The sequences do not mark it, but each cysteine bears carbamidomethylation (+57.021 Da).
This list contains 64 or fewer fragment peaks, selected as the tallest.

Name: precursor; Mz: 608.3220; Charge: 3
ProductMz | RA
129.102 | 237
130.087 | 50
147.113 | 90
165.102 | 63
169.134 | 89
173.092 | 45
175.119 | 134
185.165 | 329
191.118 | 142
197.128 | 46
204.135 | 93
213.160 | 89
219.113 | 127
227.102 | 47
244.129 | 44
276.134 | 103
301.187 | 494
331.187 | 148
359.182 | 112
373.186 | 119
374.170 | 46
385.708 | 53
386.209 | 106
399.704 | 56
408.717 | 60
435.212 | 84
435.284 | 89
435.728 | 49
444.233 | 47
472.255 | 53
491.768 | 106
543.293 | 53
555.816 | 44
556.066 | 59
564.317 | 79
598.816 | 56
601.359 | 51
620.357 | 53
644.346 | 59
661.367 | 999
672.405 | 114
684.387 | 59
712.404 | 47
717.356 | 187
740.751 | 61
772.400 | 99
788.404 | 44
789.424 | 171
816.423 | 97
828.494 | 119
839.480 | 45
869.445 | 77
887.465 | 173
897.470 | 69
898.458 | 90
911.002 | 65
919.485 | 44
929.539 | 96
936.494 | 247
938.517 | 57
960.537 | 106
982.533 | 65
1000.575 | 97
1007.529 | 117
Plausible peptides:
- TDKPFQVAFQPEFLR (confidence 0.99)
Formula: C86H127N21O23; Share of listed intensity explained: 52%; Bonds covered: 8 of 14; Source protein: GDP-mannose 6-dehydrogenase (ALGD2, D7FM80); Precursor neutral mass: 1821.944 Da; Stretches of unproven order: T1-K3, P4-Q6, E12-L14
Annotated peaks:
m/z 175.119: y1
m/z 564.317: y4
m/z 661.367: y5
m/z 331.187: y5(2+)
m/z 789.424: y6
m/z 936.494: y7
m/z 1007.529: y8
m/z 173.092: b3(2+)
m/z 717.356: b6
m/z 359.182: b6(2+)
m/z 816.423: b7
m/z 408.717: b7(2+)
m/z 887.465: b8
m/z 444.233: b8(2+)
m/z 644.346: y5-NH3
m/z 772.400: y6-NH3
m/z 386.209: y6-H2O(2+)
m/z 869.445: b8-H2O
m/z 191.118: internal AF-CO
m/z 219.113: internal AF
m/z 227.102: internal PE
m/z 244.129: internal DK
m/z 276.134: internal FQ
m/z 373.186: internal PFQ
m/z 374.170: internal PEF
m/z 472.255: internal PFQV
m/z 543.293: internal PFQVA

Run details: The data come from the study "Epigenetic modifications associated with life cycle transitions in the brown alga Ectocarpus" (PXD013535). Material from Ectocarpus siliculosus was analysed. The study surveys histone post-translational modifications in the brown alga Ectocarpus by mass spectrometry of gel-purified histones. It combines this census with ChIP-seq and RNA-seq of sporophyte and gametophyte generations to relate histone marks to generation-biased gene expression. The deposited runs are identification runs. The peptides come from proteins digested with trypsin. Instrument and fragmentation method: Q Exactive HF-X, HCD.